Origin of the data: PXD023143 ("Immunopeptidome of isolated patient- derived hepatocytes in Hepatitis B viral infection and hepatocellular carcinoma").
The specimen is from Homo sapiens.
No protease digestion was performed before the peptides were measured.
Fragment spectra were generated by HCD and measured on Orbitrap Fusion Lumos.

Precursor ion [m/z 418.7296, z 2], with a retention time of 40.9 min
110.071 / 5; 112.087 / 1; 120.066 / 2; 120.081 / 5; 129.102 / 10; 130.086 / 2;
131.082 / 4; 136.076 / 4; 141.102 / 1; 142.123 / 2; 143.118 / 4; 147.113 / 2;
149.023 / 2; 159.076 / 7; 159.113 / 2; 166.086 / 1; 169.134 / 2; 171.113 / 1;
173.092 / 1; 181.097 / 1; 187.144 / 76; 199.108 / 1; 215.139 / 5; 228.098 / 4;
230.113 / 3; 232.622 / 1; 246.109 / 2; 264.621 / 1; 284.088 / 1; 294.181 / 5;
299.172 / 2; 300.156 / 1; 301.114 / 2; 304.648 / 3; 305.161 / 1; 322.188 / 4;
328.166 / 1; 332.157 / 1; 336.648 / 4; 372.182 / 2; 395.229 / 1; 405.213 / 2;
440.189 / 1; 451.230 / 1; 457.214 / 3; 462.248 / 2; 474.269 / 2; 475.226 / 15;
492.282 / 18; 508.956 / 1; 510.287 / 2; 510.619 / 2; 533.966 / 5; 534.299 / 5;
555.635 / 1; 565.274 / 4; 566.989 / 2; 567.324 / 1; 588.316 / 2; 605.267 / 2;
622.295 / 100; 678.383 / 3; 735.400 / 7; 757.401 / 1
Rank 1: TGSVPTFK
Conf.: 0.99
Alternatives: none close
Modified residues: none
Theoretical neutral mass: 835.4440 Da
Error: +0.8 ppm
Explained intensity: 19%
Backbone bonds with an ion: 7 of 7
From protein: Delta-1-pyrroline-5-carboxylate dehydrogenase, mitochondrial (ALDH4A1, P30038)
Protein's organism: Homo sapiens
Neutral mass: 835.445 Da
Residues the ladder does not order: none
Peak identities: 492.282 y(4) | 129.102 y(1)-H2O | 159.076 b(2) | 735.400 y(7) | 120.081 imm. F | 294.181 y(2) | 228.098 b(3)-H2O | 131.082 a(2) | 678.383 y(6) | 474.269 y(4)-H2O | 130.086 y(1)-NH3 | 246.109 b(3) | 147.113 y(1) | 395.229 y(3)